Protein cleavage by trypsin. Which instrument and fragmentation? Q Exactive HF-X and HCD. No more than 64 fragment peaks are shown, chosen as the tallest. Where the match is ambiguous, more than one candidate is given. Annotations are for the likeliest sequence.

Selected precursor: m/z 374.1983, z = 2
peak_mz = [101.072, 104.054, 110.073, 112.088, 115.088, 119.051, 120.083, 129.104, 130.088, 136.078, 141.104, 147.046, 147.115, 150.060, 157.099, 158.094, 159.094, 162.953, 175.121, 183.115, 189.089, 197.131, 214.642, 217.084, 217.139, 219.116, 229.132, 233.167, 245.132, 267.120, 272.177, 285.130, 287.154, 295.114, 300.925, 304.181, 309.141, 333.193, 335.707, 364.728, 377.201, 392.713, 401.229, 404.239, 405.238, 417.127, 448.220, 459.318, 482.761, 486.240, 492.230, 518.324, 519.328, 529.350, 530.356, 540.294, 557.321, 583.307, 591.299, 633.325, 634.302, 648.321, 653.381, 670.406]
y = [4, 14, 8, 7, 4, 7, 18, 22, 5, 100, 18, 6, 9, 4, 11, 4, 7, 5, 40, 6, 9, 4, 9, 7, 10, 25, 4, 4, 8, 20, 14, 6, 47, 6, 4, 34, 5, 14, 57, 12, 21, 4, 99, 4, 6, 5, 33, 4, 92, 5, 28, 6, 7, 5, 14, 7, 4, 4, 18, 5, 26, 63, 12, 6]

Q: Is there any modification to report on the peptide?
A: No modification to report.

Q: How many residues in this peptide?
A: A total of 7 residues.

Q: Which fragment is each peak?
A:
175.121 → y1 +R
377.201 → y3 +MA
492.230 → y4 +D
591.299 → y5 +V
648.321 → y6 +G
157.099 → b2 +VG
158.094 → y1-NH3
229.132 → y2-NH3
129.104 → a2
104.054 → imm. M
112.088 → imm. R-NH3

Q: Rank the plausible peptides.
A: VGVDMAR
Chance of being right: 0.99

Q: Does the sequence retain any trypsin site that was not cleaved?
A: None.